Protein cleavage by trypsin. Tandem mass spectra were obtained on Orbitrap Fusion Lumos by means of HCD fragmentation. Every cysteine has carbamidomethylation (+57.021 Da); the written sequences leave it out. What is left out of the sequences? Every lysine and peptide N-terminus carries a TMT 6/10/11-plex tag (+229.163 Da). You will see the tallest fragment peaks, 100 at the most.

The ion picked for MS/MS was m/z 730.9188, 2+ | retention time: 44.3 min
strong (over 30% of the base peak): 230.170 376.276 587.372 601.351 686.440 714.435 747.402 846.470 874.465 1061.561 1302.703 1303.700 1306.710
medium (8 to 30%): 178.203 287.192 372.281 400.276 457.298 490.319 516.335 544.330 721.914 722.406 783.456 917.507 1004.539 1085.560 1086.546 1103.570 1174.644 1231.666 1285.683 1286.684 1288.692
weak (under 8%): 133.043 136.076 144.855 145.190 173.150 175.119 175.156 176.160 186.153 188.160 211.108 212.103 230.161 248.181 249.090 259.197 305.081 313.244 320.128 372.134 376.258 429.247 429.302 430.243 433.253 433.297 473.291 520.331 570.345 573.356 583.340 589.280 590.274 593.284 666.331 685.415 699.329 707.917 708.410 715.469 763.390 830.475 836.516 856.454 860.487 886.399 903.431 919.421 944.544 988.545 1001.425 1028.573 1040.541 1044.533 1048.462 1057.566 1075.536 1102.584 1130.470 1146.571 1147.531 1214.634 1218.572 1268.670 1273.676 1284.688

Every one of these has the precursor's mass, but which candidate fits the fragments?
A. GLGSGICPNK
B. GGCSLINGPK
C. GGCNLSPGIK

Choose A, GLGSGICPNK.

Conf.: high
Matched peaks: 230.170 = tag ion, 587.372 = y3, 874.465 = b7, 747.402 = y4, 601.351 = b5, 714.435 = b6, 686.440 = a6, 376.276 = y1, 1061.561 = y8, 846.470 = a7, 372.281 = a2, 287.192 = b1, 400.276 = b2, 917.507 = y6, 1085.560 = b9, 457.298 = b3, 544.330 = b4, 1004.539 = y7, 722.406 = prec-NH3++, 516.335 = a4, 1174.644 = y9, 721.914 = prec-H2O++, 490.319 = y2, 860.487 = y5, 573.356 = a5, 259.197 = a1, 1057.566 = a9, 583.340 = b5-H2O, 473.291 = y2-NH3, 856.454 = b7-H2O, 1044.533 = y8-NH3, 133.043 = imm C(cam), 570.345 = y3-NH3, 372.134 = internal CPN, 429.302 = a3, 212.103 = internal PN